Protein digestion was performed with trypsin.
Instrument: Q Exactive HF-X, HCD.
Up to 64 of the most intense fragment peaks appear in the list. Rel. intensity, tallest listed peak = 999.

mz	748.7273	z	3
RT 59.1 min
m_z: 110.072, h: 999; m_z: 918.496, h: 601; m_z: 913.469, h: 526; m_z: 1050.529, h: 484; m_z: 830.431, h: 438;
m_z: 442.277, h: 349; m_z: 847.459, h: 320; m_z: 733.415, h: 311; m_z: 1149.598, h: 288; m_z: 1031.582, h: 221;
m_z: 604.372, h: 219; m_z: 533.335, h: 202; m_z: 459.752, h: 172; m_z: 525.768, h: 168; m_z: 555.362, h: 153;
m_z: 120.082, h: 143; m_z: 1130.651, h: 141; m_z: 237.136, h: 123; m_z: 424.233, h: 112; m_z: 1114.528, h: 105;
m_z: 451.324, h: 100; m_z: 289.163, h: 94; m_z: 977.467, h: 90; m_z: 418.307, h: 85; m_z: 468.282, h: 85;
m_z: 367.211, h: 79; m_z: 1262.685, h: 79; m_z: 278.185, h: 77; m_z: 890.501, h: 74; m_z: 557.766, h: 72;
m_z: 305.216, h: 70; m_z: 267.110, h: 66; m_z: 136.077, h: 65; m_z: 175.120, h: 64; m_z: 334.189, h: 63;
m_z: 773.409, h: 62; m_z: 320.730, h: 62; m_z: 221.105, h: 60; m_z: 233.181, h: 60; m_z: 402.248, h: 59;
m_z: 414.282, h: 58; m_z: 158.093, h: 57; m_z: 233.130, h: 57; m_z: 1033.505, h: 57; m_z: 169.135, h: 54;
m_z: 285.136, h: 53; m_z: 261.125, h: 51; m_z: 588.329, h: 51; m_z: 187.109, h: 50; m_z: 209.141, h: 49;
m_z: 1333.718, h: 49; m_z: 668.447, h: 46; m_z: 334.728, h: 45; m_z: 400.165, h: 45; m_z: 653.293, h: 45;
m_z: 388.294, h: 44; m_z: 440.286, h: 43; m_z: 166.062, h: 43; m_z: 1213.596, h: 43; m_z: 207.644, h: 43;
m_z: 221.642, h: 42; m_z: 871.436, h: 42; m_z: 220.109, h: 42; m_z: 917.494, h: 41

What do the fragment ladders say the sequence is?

Precursor neutral mass is 2243.160 Da (m/z 748.7273, charge state 3+).

We read the y series from the C-terminus, starting from water plus a proton (19.018):
y1 175.120: +156.102 = R
y(n) 289.163: +114.043 = a mass that would fit N, or G + G
y(n) 402.248: +113.085 = L/I
y(n) 588.329: +186.081 = W
y(n) 773.409: +185.080 = possibly A + N, or G + Q
y(n) 830.431: +57.022 = G
y(n) 977.467: +147.036 = M(+15.99)
y(n) 1114.528: +137.061 = H
y(n) 1213.596: +99.068 = V
Subtract the last y ion from the whole peptide (MH+): 1030.57 = a gap of unknown composition

The b ions, taken from the N-terminus, build up from a proton (1.007):
b2 533.335: +532.328 = possibly D + L/I, or E + V, after taking off the terminal +304.21
b3 604.372: +71.037 = A
b4 733.415: +129.043 = E
b5 847.459: +114.044 = N
b6 918.496: +71.037 = A
b7 1031.582: +113.086 = L/I
b8 1130.651: +99.069 = V

Result: [532.328]AENALVHM(+15.99)G[185.080]WL[114.043]R, incomplete where a mass is shown. Any L could be I.

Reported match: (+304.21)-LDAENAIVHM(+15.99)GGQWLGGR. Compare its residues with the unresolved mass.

532.328 = (+304.21)-LD (calculated 532.318)
185.080 = GQ (calculated 185.080)
114.043 = GG (calculated 114.043)
Whole peptide: calculated 2243.144 Da, measured 2243.160.

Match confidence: confident, 99%
Identified fragments: 175.120 [y1], 289.163 [y3], 402.248 [y4], 588.329 [y5], 773.409 [y7], 830.431 [y8], 977.467 [y9], 1114.528 [y10], 557.766 [y10++], 1213.596 [y11], 533.335 [b2], 604.372 [b3], 733.415 [b4], 847.459 [b5], 918.496 [b6], 1031.582 [b7], 1130.651 [b8], 158.093 [y1-NH3], 913.469 [y9-CH4SO], 1050.529 [y10-CH4SO], 525.768 [y10-CH4SO++], 1149.598 [y11-CH4SO], 1262.685 [y12-CH4SO], 1333.718 [y13-CH4SO], 890.501 [a6], 209.141 [internal-VH-CO], 237.136 [internal-VH], 110.072 [imm. H], 305.216 [cleaved tag]